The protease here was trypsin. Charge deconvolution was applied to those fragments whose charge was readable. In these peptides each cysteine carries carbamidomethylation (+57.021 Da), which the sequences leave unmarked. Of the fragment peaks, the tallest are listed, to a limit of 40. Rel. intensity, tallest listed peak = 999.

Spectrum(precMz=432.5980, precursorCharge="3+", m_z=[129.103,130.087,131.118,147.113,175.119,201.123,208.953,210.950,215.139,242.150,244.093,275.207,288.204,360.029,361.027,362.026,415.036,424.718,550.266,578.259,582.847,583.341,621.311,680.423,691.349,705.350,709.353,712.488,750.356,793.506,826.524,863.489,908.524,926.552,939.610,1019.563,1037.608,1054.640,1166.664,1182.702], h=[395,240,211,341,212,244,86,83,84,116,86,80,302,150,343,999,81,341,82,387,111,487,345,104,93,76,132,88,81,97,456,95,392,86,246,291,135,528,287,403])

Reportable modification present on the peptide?
No modification to report.

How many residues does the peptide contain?
Residue count: 11.

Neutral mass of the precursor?
The m/z less the proton mass (1.00728), all multiplied by 3, is 1294.772 Da.

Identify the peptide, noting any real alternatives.
  LQDINARPIKK - 0.99

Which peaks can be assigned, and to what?
1054.640 (y9), 583.341 (y10-NH3++), 826.524 (y7), 1182.702 (y10), 129.103 (y1-H2O), 147.113 (y1), 939.610 (y8), 130.087 (y1-NH3), 1037.608 (y9-NH3), 242.150 (b2), 582.847 (y10-H2O++), 712.488 (y6), 275.207 (y2)

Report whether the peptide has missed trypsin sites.
1: after K10.

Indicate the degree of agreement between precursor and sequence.
The theoretical m/z is 432.5980, which gives an error of 0.0 ppm.